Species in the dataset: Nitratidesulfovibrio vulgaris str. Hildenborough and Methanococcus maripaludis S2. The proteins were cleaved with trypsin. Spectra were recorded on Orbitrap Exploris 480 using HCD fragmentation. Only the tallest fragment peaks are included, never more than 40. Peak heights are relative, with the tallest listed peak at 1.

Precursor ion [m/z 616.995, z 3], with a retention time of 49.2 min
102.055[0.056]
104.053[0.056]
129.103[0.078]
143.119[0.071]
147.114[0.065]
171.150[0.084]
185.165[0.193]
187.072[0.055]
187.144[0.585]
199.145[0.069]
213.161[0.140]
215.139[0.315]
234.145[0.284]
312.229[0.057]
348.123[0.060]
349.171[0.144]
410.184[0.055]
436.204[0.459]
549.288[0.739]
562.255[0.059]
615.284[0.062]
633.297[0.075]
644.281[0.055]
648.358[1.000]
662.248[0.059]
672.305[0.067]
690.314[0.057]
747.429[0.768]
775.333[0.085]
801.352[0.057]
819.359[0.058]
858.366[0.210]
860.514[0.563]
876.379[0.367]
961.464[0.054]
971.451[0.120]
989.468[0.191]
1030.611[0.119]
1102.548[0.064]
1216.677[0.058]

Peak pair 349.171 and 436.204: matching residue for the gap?
The spacing of 87.033 matches serine (S), whose residue mass is 87.032.

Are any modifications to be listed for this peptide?
No, there is none to report.

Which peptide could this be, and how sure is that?
TLMTDAGEGILVVLSDSK - secure

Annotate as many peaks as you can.
147.114 → y_1
234.145 → y_2
349.171 → y_3
436.204 → y_4
549.288 → y_5
648.358 → y_6
747.429 → y_7
860.514 → y_8
1030.611 → y_10
1216.677 → y_12
215.139 → b_2
562.255 → b_5
633.297 → b_6
690.314 → b_7
819.359 → b_8
876.379 → b_9
989.468 → b_10
1102.548 → b_11
129.103 → y_1-H2O
615.284 → b_6-H2O
672.305 → b_7-H2O
801.352 → b_8-H2O
858.366 → b_9-H2O
971.451 → b_10-H2O
187.144 → a_2
961.464 → a_10
171.150 → int. VV-CO
185.165 → int. LV-CO
187.072 → int. DA
199.145 → int. VV
213.161 → int. LV
312.229 → int. LVV
348.123 → int. MTD
102.055 → imm. E
104.053 → imm. M

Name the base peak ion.
Identity of m/z 648.358: y_6 - the last 6 residues (VLSDSK), charge 1+.

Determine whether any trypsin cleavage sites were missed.
None.

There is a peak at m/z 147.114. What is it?
The peak at m/z 147.114 comes from y_1, that is, the last residue (K), charge 1+.

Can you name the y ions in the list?
y1, y2, y3, y4, y5, y6, y7, y8, y10 and y12.